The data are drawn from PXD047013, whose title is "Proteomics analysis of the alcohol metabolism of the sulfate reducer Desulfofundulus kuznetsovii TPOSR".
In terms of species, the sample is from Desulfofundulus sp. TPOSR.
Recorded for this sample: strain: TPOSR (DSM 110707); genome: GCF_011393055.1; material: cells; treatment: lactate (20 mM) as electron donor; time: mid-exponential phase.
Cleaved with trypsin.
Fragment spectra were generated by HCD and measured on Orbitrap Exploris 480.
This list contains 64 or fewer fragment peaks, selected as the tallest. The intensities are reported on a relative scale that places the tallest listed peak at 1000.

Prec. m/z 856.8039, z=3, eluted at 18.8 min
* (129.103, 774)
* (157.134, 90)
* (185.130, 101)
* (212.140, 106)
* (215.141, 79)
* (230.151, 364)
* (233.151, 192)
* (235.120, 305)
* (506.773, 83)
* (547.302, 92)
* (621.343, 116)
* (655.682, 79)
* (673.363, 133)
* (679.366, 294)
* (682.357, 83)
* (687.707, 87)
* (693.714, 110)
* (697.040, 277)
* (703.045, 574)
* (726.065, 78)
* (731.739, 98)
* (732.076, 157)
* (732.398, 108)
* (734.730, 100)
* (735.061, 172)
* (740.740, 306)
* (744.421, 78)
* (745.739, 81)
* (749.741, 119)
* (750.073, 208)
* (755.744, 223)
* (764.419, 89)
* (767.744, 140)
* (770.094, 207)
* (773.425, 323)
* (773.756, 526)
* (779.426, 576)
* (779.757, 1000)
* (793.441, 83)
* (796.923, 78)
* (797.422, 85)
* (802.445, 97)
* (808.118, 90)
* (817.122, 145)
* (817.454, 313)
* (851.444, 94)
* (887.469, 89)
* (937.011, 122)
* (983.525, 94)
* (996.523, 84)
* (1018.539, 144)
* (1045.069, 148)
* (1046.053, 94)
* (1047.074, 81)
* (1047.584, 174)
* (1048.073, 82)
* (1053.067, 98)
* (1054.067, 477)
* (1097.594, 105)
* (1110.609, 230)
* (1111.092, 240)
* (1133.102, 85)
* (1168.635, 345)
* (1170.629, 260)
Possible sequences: {"TKPHVNVGTIGHVDHGKTTLTAAIT": "90%"}
Calculated mass: 2567.3820 Da
Explained intensity: 15%
Cleavages seen: 9 of 24
Protein: Elongation factor Tu (tuf, A0A1M6M036)
Neutral mass: 2567.390 Da
Peptide ends: one end was not made by the enzyme
Order not fixed by the main ion series: T1-K2, P3-H4, V5-I10, G11-H12, V13-H15, G16-L20, I24-T25
Peaks accounted for: 212.14 = b2-H2O | 215.14 = y2-H2O | 230.15 = b2 | 233.15 = y2 | 621.34 = b12^2 | 796.92 = b15^2 | 797.42 = b15^2+i | 1047.07 = b20^2 | 1047.58 = b10 | 1053.07 = y21^2 | 1097.59 = b21^2 | 1133.10 = b22^2 | 1168.64 = b23^2